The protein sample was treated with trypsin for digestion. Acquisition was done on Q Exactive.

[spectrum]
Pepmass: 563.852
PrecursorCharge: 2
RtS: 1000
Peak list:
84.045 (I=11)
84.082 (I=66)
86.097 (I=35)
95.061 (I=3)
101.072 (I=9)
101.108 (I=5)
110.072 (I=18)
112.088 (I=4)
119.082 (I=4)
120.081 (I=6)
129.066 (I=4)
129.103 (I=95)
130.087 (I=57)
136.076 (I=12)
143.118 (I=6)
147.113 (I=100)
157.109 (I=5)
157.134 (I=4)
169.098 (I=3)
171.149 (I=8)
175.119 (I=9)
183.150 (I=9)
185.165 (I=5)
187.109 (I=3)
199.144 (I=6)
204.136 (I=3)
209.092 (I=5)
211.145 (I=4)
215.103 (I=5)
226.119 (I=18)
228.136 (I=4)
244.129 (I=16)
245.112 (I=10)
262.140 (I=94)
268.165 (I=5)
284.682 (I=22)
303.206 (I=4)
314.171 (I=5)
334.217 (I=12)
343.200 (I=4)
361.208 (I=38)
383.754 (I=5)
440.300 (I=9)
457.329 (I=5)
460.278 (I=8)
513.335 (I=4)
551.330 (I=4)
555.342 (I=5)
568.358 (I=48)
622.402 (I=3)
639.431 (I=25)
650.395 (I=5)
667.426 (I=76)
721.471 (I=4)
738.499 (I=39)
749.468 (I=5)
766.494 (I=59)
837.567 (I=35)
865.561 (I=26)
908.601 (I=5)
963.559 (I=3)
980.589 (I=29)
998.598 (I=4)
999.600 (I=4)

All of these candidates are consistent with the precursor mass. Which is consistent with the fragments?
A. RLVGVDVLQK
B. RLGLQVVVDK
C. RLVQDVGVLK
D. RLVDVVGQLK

Answer: B
A count of matched b and y ions gives 2 for A, 13 for B, 2 for C and 2 for D.

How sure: 99%
Peak annotations:
immonium Q-NH3: 84.045
immonium K-NH3: 84.082
immonium L/I: 86.097
immonium Q: 101.072
immonium K: 101.108
immonium R-NH3: 112.088
y(1)-H2O: 129.103
y(1)-NH3: 130.087
y(1): 147.113
internal-VV-CO: 171.149
internal-VD-CO: 187.109
internal-VV: 199.144
internal-VD: 215.103
internal-QV: 228.136
y(2)-H2O: 244.129
y(2)-NH3: 245.112
y(2): 262.140
b(5)++: 284.682
internal-VVD: 314.171
b(6)++: 334.217
y(3)-H2O: 343.200
y(3): 361.208
b(7)++: 383.754
b(4): 440.300
y(4): 460.278
b(5)-NH3: 551.330
precursor-NH3++: 555.342
b(5): 568.358
a(6): 639.431
b(6)-NH3: 650.395
b(6): 667.426
a(7): 738.499
b(7)-NH3: 749.468
b(7): 766.494
a(8): 837.567
b(8): 865.561
b(9)-NH3: 963.559
b(9): 980.589